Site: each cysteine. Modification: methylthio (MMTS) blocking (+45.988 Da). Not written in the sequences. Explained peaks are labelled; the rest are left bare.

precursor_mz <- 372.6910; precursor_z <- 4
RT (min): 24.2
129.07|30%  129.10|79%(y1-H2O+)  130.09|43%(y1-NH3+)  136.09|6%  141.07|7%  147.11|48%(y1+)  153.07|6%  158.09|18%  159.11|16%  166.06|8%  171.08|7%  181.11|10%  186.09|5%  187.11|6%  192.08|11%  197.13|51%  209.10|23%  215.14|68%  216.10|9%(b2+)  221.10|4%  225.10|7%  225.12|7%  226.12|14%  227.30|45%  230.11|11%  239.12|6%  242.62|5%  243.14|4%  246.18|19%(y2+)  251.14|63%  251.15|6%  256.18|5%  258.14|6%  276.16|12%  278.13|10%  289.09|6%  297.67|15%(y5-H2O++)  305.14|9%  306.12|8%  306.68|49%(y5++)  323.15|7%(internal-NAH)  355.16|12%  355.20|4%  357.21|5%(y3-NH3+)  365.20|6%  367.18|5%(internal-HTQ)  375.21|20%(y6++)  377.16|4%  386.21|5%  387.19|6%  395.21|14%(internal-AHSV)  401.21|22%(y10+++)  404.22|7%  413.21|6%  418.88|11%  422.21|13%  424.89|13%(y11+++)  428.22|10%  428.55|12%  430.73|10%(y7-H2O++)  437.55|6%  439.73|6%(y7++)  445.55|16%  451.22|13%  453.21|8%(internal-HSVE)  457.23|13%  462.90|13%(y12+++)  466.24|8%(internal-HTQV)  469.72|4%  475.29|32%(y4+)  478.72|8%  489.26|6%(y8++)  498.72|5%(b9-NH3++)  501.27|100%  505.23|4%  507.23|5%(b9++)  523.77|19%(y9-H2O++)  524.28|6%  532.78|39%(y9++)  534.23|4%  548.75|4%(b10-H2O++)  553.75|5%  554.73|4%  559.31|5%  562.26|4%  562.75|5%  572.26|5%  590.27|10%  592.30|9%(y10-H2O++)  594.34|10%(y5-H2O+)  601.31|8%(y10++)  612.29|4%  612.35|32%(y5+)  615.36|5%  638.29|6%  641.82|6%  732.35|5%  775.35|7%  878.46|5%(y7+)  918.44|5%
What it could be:
1) TNAHSVEHHTQVK, probability 0.99
Mods: none
Theoretical neutral mass: 1486.7277 Da
Backbone bonds with an ion: 11 of 12
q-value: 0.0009
Precursor neutral mass: 1486.735 Da
Specificity: one end was not made by the enzyme
Residues whose order the peaks leave open: T10-Q11

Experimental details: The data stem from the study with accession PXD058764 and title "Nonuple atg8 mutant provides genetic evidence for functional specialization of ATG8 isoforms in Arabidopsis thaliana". This sample is of Arabidopsis thaliana origin. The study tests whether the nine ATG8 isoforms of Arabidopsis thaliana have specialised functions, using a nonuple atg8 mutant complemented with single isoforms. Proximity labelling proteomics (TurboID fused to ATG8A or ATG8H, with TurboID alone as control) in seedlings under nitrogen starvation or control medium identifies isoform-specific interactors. The sample: strain: Col-0; material: seedlings, 7-day-old; extract: streptavidin pull-down of biotinylated proteins, on-bead trypsin digest. Proteins were proteolysed with trypsin. Run on Orbitrap Exploris 480, fragmented with HCD.